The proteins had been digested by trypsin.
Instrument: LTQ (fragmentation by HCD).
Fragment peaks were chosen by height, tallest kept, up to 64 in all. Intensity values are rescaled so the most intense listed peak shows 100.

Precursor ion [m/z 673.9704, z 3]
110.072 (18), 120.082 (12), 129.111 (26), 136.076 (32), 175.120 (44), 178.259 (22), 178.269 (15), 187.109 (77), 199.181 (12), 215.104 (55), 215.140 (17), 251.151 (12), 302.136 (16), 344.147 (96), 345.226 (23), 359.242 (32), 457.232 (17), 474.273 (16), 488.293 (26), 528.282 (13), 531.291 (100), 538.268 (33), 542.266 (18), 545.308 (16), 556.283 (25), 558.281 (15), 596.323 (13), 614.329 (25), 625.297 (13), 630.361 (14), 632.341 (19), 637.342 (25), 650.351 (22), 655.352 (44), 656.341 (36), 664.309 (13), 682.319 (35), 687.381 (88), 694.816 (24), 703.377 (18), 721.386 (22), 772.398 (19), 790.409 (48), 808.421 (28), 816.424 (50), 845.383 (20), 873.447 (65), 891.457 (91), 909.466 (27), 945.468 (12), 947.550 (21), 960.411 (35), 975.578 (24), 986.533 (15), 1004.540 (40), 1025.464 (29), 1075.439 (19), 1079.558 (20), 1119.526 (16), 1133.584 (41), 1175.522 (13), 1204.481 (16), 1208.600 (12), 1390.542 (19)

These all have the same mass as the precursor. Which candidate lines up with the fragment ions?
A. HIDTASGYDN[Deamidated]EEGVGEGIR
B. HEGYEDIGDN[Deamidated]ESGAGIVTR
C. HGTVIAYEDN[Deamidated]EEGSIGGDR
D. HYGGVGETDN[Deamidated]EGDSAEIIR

A.

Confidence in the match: 99%
Peak identities: 175.12 -> y1, 345.23 -> y3, 474.27 -> y4, 531.29 -> y5, 630.36 -> y6, 687.38 -> y7, 816.42 -> y8, 945.47 -> y9, 1175.52 -> y11, 251.15 -> b2, 538.27 -> b5, 625.30 -> b6, 682.32 -> b7, 845.38 -> b8, 960.41 -> b9, 1075.44 -> b10, 1204.48 -> b11, 1390.54 -> b13, 664.31 -> b7-H2O, 110.07 -> immonium H, 136.08 -> immonium Y